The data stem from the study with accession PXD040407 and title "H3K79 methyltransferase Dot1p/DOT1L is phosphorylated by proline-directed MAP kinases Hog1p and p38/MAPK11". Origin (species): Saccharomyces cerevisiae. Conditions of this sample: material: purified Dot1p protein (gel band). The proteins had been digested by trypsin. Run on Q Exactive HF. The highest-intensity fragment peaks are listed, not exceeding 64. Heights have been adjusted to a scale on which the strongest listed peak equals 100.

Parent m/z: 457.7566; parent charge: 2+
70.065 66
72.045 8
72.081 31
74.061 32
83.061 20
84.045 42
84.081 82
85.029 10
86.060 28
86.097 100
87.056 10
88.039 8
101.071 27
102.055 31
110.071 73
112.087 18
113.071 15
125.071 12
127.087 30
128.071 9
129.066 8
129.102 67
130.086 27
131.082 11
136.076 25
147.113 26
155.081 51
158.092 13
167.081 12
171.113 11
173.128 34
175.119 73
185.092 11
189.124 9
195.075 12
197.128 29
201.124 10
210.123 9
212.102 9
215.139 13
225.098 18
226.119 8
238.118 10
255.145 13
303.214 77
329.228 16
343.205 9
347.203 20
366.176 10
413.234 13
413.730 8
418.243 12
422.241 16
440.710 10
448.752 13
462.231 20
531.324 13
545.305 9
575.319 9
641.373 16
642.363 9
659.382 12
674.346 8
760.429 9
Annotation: 175.119 = y1; 303.214 = y2; 418.243 = y3; 531.324 = y4; 659.382 = y5; 760.429 = y6; 155.081 = b2; 158.092 = y1-NH3; 641.373 = y5-H2O; 238.118 = b3-H2O; 366.176 = b4-H2O; 70.065 = a1; 127.087 = a2; 448.752 = precursor-H2O++; 74.061 = immonium T; 84.045 = immonium Q-NH3; 84.081 = immonium K-NH3; 86.097 = immonium L/I; 88.039 = immonium D; 101.071 = immonium Q; 112.087 = immonium R-NH3
Likeliest peptide: (+26.02)-AGTQLDKR (confidence 0.70)